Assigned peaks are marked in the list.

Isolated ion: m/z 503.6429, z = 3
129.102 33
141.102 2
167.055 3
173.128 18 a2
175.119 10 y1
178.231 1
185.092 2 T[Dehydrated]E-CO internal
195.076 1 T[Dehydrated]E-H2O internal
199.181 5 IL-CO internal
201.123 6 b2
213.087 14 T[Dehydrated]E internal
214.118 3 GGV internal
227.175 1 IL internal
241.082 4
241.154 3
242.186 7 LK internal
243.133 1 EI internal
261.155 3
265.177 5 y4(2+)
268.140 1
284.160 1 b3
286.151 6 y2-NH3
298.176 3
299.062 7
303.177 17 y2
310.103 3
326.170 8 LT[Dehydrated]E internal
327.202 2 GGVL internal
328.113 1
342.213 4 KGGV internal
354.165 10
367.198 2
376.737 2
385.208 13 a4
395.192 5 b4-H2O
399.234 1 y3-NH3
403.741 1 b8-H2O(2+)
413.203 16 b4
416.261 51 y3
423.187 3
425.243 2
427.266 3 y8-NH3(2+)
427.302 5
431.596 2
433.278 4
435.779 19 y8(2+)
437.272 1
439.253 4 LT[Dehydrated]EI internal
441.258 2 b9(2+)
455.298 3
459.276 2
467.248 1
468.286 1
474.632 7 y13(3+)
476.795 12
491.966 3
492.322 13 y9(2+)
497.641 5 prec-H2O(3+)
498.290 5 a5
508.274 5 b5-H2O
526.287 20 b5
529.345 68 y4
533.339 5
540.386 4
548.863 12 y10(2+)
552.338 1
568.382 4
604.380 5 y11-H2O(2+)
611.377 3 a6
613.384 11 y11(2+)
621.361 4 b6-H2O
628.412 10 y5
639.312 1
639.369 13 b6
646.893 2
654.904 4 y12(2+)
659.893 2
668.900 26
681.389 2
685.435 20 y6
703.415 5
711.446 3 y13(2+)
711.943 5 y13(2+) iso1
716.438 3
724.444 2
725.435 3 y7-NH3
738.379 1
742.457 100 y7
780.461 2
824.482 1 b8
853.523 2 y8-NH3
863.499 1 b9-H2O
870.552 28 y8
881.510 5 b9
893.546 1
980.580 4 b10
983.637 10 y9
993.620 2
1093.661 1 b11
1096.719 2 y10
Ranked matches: {"SLT[Dehydrated]EILKGGVLIQR": "60%", "SLTE[Dehydrated]ILKGGVLIQR": "30%"}
Localization is not certain.
Measured neutral mass: 1507.907 Da

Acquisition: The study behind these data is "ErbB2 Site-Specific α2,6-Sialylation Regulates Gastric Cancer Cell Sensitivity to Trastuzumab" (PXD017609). The sample was obtained from Homo sapiens. ErbB2 immunoprecipitation, SDS-PAGE, ~185 kDa band excised, reduced, alkylated, in-gel trypsin digestion; nanoLC C18 on Orbitrap Fusion Lumos, top-10 DDA with HexNAc oxonium ion (m/z 204.087) triggered stepped HCD and CID. Sample details: material: ErbB2 immunoprecipitate, gel band. Enzyme: trypsin. Fragmentation method: HCD.